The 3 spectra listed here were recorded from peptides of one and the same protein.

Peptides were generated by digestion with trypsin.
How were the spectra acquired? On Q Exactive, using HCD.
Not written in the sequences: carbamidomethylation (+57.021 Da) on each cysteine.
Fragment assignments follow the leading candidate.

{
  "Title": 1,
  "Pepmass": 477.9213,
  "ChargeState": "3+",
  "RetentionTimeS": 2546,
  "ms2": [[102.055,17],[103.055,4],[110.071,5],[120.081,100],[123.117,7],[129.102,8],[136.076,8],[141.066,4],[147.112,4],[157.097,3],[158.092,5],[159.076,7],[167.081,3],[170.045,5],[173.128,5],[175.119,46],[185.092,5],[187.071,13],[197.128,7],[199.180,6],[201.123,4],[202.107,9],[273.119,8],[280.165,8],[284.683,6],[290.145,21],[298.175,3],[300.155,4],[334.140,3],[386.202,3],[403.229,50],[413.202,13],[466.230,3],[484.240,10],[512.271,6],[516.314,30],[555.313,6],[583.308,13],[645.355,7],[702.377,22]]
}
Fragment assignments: {"175.119": "y1", "290.145": "y2", "403.229": "y3", "516.314": "y4", "645.355": "y5", "702.377": "y6", "197.128": "b2", "512.271": "b5", "583.308": "b6", "158.092": "y1-NH3", "273.119": "y2-NH3", "386.202": "y3-NH3", "555.313": "a6", "157.097": "int. PS-CO", "159.076": "int. DA-CO", "167.081": "int. PS-H2O", "173.128": "int. SI-CO", "185.092": "int. PS", "187.071": "int. DA", "201.123": "int. SI", "280.165": "int. PSI-H2O", "298.175": "int. PSI", "300.155": "int. IDA", "334.140": "int. DAF", "413.202": "int. PSID", "484.240": "int. PSIDA", "102.055": "immonium E", "120.081": "immonium F"}
Best hit: VPSIDAFGEIIDR (confidence 99%)

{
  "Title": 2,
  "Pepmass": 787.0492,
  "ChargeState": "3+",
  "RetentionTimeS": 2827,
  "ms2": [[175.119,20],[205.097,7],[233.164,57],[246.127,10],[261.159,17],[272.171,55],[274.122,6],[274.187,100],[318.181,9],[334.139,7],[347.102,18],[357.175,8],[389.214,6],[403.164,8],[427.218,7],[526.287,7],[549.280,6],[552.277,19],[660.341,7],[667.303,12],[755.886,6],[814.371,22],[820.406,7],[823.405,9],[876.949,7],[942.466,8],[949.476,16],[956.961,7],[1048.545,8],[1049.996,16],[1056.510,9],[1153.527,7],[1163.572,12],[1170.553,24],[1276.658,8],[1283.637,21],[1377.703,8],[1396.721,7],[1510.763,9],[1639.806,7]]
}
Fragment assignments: {"175.119": "y1", "274.187": "y2", "389.214": "y3", "552.277": "y4", "667.303": "y5", "814.371": "y6", "942.466": "y7", "1056.510": "y8", "1170.553": "y9", "1283.637": "y10", "1396.721": "y11", "1510.763": "y12", "755.886": "y12^2", "1639.806": "y13", "820.406": "y13^2", "876.949": "y14^2", "956.961": "y15^2", "1049.996": "y17^2", "261.159": "b2", "318.181": "b3", "1153.527": "y9-NH3", "233.164": "a2", "205.097": "int. FG", "246.127": "int. CL-CO", "274.122": "int. CL", "334.139": "int. FGE", "347.102": "int. GEC", "357.175": "int. LEN", "403.164": "int. ECL"}
Best hit: IFGECLENLLNNKFDYDVR (confidence 99%)

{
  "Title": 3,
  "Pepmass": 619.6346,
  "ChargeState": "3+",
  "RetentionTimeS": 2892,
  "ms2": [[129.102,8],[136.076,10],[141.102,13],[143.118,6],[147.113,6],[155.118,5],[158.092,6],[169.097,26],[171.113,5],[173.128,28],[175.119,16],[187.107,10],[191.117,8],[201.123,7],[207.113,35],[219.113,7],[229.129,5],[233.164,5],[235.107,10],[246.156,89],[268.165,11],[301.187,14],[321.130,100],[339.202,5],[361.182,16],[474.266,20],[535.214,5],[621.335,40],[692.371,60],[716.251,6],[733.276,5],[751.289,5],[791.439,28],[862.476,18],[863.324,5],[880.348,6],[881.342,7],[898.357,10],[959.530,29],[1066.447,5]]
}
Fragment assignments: {"175.119": "y1", "246.156": "y2", "361.182": "y3", "474.266": "y4", "621.335": "y5", "692.371": "y6", "791.439": "y7", "862.476": "y8", "959.530": "y9", "235.107": "b2", "535.214": "b5", "751.289": "b7", "898.357": "b8", "1066.447": "b10", "158.092": "y1-NH3", "229.129": "y2-NH3", "733.276": "b7-H2O", "880.348": "b8-H2O", "207.113": "a2", "141.102": "int. PA-CO", "143.118": "int. AV-CO", "169.097": "int. PA", "171.113": "int. AV", "191.117": "int. AF-CO", "219.113": "int. AF", "268.165": "int. PAV", "339.202": "int. PAVA"}
Best hit: SFGNEDTFPAVAFIDAR (confidence 99%)

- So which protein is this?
  Iron-containing alcohol dehydrogenase (Cthe_2579, A3DIK0, Acetivibrio thermocellus).

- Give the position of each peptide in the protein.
  SFGNEDTFPAVAFIDAR (160-176), IFGECLENLLNNKFDYDVR (220-238), VPSIDAFGEIIDR (307-319).

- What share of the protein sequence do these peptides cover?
  Residue count: 49 covered of 368 total (13%).